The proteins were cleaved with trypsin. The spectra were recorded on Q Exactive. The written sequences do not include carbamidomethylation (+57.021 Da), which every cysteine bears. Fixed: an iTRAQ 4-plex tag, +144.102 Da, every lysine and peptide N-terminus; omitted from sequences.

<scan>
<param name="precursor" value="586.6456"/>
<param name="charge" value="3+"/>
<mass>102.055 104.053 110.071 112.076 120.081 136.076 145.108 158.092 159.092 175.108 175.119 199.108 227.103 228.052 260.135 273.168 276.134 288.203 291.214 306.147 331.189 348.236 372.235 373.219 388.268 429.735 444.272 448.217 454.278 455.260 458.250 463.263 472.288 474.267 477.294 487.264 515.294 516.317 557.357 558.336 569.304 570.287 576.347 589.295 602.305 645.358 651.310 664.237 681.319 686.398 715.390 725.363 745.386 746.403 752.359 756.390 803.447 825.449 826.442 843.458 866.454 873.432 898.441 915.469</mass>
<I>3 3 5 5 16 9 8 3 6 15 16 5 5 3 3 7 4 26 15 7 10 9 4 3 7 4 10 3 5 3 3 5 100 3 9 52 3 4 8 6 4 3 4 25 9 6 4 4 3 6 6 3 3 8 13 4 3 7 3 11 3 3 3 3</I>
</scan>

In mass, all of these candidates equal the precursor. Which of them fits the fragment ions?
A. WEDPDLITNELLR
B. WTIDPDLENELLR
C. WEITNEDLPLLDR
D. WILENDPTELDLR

WILENDPTELDLR, labeled D.

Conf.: 0.99
Peak identities:
- 102.055: E immonium
- 145.108: intact tag
- 158.092: y1-17
- 159.092: W immonium
- 175.119: y1
- 288.203: y2
- 331.189: b1
- 444.272: b2
- 516.317: y4
- 557.357: b3
- 645.358: y5
- 686.398: b4
- 746.403: y6
- 825.449: y7-18
- 843.458: y7
- 898.441: b6-17
- 915.469: b6